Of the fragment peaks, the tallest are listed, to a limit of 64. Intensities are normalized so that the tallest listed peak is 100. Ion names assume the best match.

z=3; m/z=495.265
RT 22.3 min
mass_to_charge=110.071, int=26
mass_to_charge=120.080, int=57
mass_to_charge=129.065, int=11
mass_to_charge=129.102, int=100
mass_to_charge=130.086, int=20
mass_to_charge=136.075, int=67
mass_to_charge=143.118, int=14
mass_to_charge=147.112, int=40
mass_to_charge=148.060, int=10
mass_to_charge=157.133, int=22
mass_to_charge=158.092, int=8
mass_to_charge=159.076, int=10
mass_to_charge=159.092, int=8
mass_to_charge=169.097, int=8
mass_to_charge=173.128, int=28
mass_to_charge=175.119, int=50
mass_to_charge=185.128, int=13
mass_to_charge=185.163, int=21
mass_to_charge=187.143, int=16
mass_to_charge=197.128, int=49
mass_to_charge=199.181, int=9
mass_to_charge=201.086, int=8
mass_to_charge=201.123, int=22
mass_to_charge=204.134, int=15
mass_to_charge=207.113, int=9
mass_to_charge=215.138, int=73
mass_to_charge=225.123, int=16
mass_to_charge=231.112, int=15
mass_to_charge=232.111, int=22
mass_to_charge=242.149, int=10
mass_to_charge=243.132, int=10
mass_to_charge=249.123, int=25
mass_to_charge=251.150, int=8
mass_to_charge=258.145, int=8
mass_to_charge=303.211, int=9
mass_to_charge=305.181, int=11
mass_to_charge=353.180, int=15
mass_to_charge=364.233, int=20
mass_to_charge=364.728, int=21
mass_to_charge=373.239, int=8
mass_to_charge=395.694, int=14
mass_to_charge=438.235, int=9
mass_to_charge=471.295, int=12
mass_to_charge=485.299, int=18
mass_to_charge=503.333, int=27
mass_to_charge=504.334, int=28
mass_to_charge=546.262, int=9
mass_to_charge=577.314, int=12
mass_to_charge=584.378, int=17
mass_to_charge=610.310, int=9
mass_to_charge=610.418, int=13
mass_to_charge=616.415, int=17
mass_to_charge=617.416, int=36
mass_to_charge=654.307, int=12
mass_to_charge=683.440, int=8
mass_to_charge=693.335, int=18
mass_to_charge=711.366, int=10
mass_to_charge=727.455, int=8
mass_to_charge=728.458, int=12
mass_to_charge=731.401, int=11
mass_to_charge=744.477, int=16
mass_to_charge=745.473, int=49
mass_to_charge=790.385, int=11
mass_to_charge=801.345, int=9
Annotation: y1 +K 147.112, y3 +YQ 438.235, y5 +TD 654.307, y6 +M[Oxidation] 801.345, b4 471.295, b5 +L 584.378, b6 +V 683.440, y1-H2O 129.102, y1-NH3 130.086, y2-NH3 258.145, Y immonium 136.075
ID: KLQTLVM[Oxidation]TDYQK - almost certain, 99%
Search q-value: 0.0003; Order taken from the database: K1-T4, T8-D9, Y10-Q11

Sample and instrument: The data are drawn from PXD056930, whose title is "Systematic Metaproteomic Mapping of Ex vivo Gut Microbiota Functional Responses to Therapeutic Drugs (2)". Sample details: organism: human gut metagenome; material: feces (ex vivo cultured gut microbiota). Proteins were subjected to digestion with trypsin. Peptides were fragmented with HCD and the spectra were recorded on Orbitrap Exploris 480.